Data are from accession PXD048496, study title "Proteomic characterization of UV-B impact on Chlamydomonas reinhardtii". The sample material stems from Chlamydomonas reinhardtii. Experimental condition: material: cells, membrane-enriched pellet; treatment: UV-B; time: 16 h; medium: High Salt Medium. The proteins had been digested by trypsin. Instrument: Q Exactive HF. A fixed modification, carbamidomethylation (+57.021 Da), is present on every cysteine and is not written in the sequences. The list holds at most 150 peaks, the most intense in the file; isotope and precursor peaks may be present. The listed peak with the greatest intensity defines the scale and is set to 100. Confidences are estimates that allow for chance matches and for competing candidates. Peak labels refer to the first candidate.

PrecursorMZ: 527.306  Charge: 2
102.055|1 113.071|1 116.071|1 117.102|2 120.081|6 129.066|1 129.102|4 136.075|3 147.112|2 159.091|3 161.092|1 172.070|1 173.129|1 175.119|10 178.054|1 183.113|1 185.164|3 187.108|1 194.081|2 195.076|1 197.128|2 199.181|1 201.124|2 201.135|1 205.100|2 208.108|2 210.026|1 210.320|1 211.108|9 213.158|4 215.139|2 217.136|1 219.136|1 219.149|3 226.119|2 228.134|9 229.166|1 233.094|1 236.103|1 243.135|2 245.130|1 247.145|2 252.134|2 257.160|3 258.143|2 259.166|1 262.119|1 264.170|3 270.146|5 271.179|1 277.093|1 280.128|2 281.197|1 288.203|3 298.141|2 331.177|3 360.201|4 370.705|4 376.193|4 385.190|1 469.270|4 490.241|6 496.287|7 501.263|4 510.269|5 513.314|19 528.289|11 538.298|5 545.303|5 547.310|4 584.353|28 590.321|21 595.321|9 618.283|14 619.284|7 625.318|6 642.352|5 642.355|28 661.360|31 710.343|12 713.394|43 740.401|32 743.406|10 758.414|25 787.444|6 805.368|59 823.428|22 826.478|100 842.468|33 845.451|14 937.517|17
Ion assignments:
y1 +R: 175.119
y2 +L: 288.203
y4 +PQ: 513.314
y4^2: 257.160
y5 +A: 584.353
y6 +E: 713.394
y7 +L: 826.478
b2 +VQ: 228.134
y2-NH3: 271.179
y4-NH3: 496.287
y8-NH3: 937.517
b2-NH3: 211.108
internal EAP-H2O: 280.128
internal EAP: 298.141
E immonium: 102.055
Rank 1: VQLEAPQLR
How sure: 0.99
Monoisotopic mass: 1052.5978 Da
Cleavages seen: 6 of 8
Protein match: riboflavin kinase (CHLRE_01g025250v5, A0A2K3E6B3)
Location: 373-381
Neutral mass: 1052.597 Da
Order not fixed by the main ion series: V1-Q2, P6-Q7